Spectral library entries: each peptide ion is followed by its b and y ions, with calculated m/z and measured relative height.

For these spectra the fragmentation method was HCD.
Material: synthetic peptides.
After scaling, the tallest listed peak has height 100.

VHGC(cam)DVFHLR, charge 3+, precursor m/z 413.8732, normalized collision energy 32
425.262 <100> "y3"
572.330 <95> "y4"
237.135 <56> "b2"
569.214 <48> "b5"
175.119 <44> "y1"
502.243 <41> "y8^2"
288.203 <40> "y2"
786.426 <39> "y6"
213.135 <35> "y3^2"
286.669 <22> "y4^2"
671.399 <22> "y5"
570.772 <20> "y9^2"
336.203 <14> "y5^2"
473.732 <13> "y7^2"
668.282 <10> "b6"
393.716 <8> "y6^2"
1003.478 <7> "y8"
294.156 <6> "b3"

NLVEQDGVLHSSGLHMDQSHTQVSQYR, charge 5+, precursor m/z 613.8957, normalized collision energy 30
865.407 <100> "y14^2"
228.134 <76> "b2"
980.950 <76> "y17^2"
980.963 <76> "b18^2"
699.989 <73> "y18^3"
828.056 <61> "y22^3"
740.336 <56> "y12^2"
881.448 <50> "y7"
789.713 <48> "y21^3"
780.400 <43> "y6"
737.684 <43> "y19^3"
652.341 <43> "y5"
553.273 <42> "y4"
1049.480 <39> "y18^2"
808.865 <36> "y13^2"
870.742 <33> "y23^3"
327.203 <30> "b3"
654.302 <30> "y17^3"
654.311 <30> "b18^3"
674.816 <29> "y11^2"
937.434 <25> "y16^2"
617.302 <25> "y10^2"
913.756 <24> "y24^3"
175.119 <24> "y1"
1105.538 <21> "y9"
1105.564 <21> "b10"
596.281 <11> "y15^3"
1106.022 <11> "y19^2"
539.579 <10> "y13^3"
338.182 <6> "y2"

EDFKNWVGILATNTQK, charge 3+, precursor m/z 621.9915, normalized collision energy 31
662.347 <100> "y6"
775.431 <77> "y7"
945.536 <60> "y9"
591.310 <52> "y5"
976.452 <36> "b8"
820.362 <19> "b6"
1089.536 <16> "b9"
490.262 <13> "y4"
147.113 <13> "y1"
376.219 <12> "y3"
888.515 <10> "y8"
488.730 <4> "b8^2"
275.171 <4> "y2"
919.431 <4> "b7"
245.077 <3> "b2"

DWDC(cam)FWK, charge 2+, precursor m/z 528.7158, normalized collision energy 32
755.318 <100> "y5"
333.192 <33> "y2"
640.291 <27> "y4"
302.114 <20> "b2"
147.113 <16> "y1"
480.261 <13> "y3"
417.140 <4> "b3"
471.202 <2> "y6^2"
941.397 <2> "y6"
577.171 <1> "b4"
724.240 <1> "b5"
910.319 <1> "b6"

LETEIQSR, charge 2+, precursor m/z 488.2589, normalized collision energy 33
733.384 <100> "y6"
243.134 <36> "b2"
503.294 <28> "y4"
862.427 <21> "y7"
632.336 <19> "y5"
390.210 <18> "y3"
175.119 <8> "y1"
262.151 <8> "y2"
344.182 <5> "b3"
367.196 <3> "y6^2"
252.150 <1> "y4^2"

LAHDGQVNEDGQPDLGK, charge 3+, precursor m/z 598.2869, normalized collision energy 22
529.298 <100> "y5"
736.337 <57> "y14^2"
714.378 <41> "y7"
829.405 <40> "y8"
721.363 <38> "b7"
622.294 <36> "b6"
540.241 <31> "b10^2"
482.728 <30> "b9^2"
632.781 <27> "b12^2"
568.752 <25> "b11^2"
586.283 <24> "y11^2"
204.134 <21> "y2"
418.206 <19> "b8^2"
958.448 <17> "y9"
147.113 <15> "y1"
840.385 <11> "y16^2"
265.153 <10> "y5^2"
536.749 <10> "y10^2"
1072.491 <8> "y10"
329.182 <7> "y6^2"
317.218 <7> "y3"
479.727 <6> "y9^2"
361.185 <6> "b7^2"
357.693 <6> "y7^2"

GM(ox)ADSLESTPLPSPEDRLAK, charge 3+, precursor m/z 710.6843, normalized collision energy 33
1012.542 <100> "y9"
1222.679 <45> "y11"
506.775 <43> "y9^2"
205.064 <42> "b2"
828.457 <27> "y7"
963.494 <22> "y18^2"
611.843 <19> "y11^2"
414.732 <18> "y7^2"
770.404 <15> "y14^2"
915.489 <10> "y8"
927.976 <10> "y17^2"
870.462 <9> "y16^2"
276.101 <9> "b3"
487.335 <9> "y4"
662.367 <9> "y12^2"
705.883 <8> "y13^2"
147.113 <8> "y1"
602.362 <7> "y5"
458.248 <7> "y8^2"
1125.626 <6> "y10"
826.946 <5> "y15^2"
591.244 <5> "b6"
391.128 <5> "b4"
1410.759 <4> "y13"
1323.727 <4> "y12"
720.287 <4> "b7"
218.150 <1> "y2"

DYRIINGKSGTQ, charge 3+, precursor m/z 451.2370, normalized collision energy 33
435.199 <100> "b3"
548.283 <89> "b4"
147.076 <73> "y1"
577.294 <28> "y6"
661.367 <25> "b5"
691.337 <25> "y7"
537.307 <19> "y10^2"
832.431 <11> "b7"
218.103 <10> "b3^2"
248.124 <9> "y2"
775.410 <7> "b6"
392.178 <6> "y4"
279.098 <6> "b2"
552.793 <5> "b10^2"
603.317 <4> "b11^2"
524.283 <4> "b9^2"
618.838 <3> "y11^2"
274.645 <3> "b4^2"
804.421 <3> "y8"
388.208 <3> "b6^2"
960.526 <3> "b8"
305.146 <2> "y3"
331.187 <1> "b5^2"
480.767 <1> "b8^2"
346.172 <1> "y7^2"
416.719 <1> "b7^2"
402.714 <1> "y8^2"

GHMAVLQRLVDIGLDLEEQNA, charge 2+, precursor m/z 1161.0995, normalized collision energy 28
1220.657 <100> "b11"
1105.630 <82> "b10"
1333.741 <70> "b12"
195.088 <66> "b2"
326.128 <54> "b3"
809.940 <54> "b15^2"
496.234 <47> "b5"
397.165 <44> "b4"
1618.873 <32> "b15"
609.318 <26> "b6"
1503.846 <25> "b14"
995.525 <24> "b18^2"
695.885 <23> "b13^2"
332.156 <23> "y3"
931.004 <23> "b17^2"
866.482 <23> "b16^2"
893.477 <22> "b8"
667.374 <22> "b12^2"
610.832 <21> "b11^2"
1006.561 <19> "b9"
1059.554 <19> "b19^2"
1861.000 <17> "b17"
752.427 <15> "b14^2"
461.199 <15> "y4"
204.098 <14> "y2"
1731.957 <13> "b16"
1390.762 <13> "b13"
737.376 <10> "b7"
1990.043 <10> "b18"
703.326 <10> "y6"
988.458 <9> "y9"
1825.965 <9> "y16"
553.319 <7> "b10^2"
1101.542 <7> "y10"
1116.576 <7> "b20^2"
590.242 <6> "y5"
1584.823 <5> "y14"
792.915 <4> "y14^2"
1712.881 <4> "y15"
1925.034 <4> "y17"
913.486 <4> "y16^2"
1132.589 <3> "y20^2"
818.353 <3> "y7"
1216.569 <2> "y11"

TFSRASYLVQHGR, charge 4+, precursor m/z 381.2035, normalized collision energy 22
425.230 <100> "y11^3"
474.253 <59> "y12^3"
497.258 <21> "y4"
369.199 <16> "y3"
596.326 <9> "y5"
430.891 <7> "b11^3"
298.667 <5> "y5^2"
249.123 <5> "b2"
232.140 <5> "y2"
355.209 <3> "y6^2"
185.103 <3> "y3^2"
175.119 <2> "y1"
436.741 <2> "y7^2"
515.775 <2> "y9^2"
926.473 <1> "b8"
813.389 <1> "b7"
463.740 <1> "b8^2"
645.833 <1> "b11^2"
396.220 <1> "y10^3"
709.410 <1> "y6"
407.198 <1> "b7^2"
246.632 <1> "b4^2"

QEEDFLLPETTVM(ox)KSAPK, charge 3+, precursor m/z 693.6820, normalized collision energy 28
602.816 <100> "y11^2"
659.358 <33> "y12^2"
1204.624 <26> "y11"
715.900 <18> "y13^2"
911.469 <15> "y16^2"
244.166 <13> "y2"
147.113 <8> "y1"
789.434 <8> "y14^2"
846.948 <7> "y15^2"
489.768 <6> "y9^2"
877.481 <5> "y8"
677.365 <5> "y6"
258.108 <5> "b2"
1107.571 <4> "y10"
776.433 <4> "y7"
439.244 <3> "y8^2"
402.235 <3> "y4"
649.246 <3> "b5"
762.330 <3> "b6"
387.151 <3> "b3"
554.289 <3> "y10^2"
875.415 <3> "b7"
882.922 <2> "b15^2"
530.330 <2> "y5"
1317.708 <2> "y12"
315.203 <2> "y3"

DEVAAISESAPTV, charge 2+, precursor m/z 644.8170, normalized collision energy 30
316.187 <100> "y3"
245.077 <43> "b2"
486.219 <38> "b5"
344.145 <26> "b3"
415.182 <22> "b4"
599.304 <12> "b6"
219.134 <11> "y2"
387.224 <8> "y4"
690.330 <6> "y7"
118.086 <6> "y1"
686.336 <3> "b7"
474.256 <3> "y5"

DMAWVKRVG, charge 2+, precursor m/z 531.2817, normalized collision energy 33
558.372 <100> "y5"
408.248 <89> "y7^2"
247.075 <86> "b2"
744.452 <73> "y6"
372.729 <61> "y6^2"
459.304 <60> "y4"
815.489 <55> "y7"
318.112 <48> "b3"
473.768 <40> "y8^2"
331.209 <22> "y3"
444.231 <14> "b7^2"
504.191 <12> "b4"
175.108 <6> "y2"
493.766 <5> "b8^2"
279.690 <2> "y5^2"